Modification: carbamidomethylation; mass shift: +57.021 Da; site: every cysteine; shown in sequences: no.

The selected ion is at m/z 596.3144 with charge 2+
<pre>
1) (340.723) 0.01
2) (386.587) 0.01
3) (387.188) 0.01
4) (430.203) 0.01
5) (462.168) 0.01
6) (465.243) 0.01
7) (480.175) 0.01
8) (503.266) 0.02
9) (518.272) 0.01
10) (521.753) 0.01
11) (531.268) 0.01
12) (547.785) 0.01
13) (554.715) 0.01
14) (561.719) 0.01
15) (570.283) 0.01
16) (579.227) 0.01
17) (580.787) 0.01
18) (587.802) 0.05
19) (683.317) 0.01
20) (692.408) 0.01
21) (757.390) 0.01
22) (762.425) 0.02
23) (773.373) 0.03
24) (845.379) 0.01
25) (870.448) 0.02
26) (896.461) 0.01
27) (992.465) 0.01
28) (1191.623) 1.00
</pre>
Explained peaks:
m/z 762.425: y7
m/z 518.272: y10²⁺ +SGE
m/z 430.203: b4
m/z 870.448: b9
m/z 683.317: b7-NH3
m/z 587.802: parent-NH3²⁺
m/z 1191.623: parent
Putative peptide: RSGEAQAGIFR
ID confidence: highly likely
Runners-up: none in contention
Modifications: none; Mass error: -1.2 ppm; Matched intensity: 80%; Bond coverage: 3 of 10; Protein: Ribosomal RNA large subunit methyltransferase J (rlmJ, A0A0H3C6L3); Residues: 56-66; Precursor neutral mass: 1190.614 Da; Residues whose order the peaks leave open: S2-E4, A5-I9, F10-R11

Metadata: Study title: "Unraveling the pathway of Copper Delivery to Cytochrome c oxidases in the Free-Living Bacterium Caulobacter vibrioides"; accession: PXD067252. Sample species: Caulobacter vibrioides NA1000. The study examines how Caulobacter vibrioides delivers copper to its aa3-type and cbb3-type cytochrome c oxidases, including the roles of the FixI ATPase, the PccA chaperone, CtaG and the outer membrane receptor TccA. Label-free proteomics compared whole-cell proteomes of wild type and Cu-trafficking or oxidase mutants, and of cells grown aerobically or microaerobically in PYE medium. Conditions of this sample: strain: NA1000; material: whole cells. The peptides result from digestion with trypsin. Mass spectrometer used: timsTOF Pro.